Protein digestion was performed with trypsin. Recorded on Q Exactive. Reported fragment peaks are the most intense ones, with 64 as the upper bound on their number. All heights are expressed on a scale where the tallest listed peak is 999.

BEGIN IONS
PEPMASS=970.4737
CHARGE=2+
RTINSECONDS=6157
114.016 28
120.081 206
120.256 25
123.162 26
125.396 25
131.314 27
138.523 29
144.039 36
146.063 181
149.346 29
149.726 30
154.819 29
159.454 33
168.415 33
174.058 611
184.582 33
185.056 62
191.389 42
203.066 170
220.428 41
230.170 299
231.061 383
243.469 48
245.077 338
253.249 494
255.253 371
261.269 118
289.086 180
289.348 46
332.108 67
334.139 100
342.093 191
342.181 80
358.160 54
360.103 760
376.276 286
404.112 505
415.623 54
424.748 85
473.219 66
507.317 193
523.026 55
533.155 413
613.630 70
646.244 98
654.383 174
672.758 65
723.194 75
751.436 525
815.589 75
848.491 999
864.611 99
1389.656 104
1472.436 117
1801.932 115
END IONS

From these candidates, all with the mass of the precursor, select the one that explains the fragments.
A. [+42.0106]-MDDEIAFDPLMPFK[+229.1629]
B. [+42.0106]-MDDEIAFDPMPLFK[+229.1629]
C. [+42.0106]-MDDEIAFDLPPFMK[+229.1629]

The answer is C, [+42.0106]-MDDEIAFDLPPFMK[+229.1629].

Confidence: 0.99
Marked peaks:
* 120.08 = imm F
* 146.06 = a1
* 174.06 = b1
* 203.07 = int. DD-CO
* 230.17 = intact tag
* 231.06 = int. DD
* 245.08 = int. DE
* 289.09 = b2
* 334.14 = int. AFD
* 342.09 = int. DDE-H2O
* 342.18 = int. PPF
* 358.16 = int. DEI
* 360.10 = int. DDE
* 376.28 = y1
* 404.11 = b3
* 473.22 = int. PPFM
* 507.32 = y2
* 533.16 = b4
* 646.24 = b5
* 654.38 = y3
* 751.44 = y4
* 848.49 = y5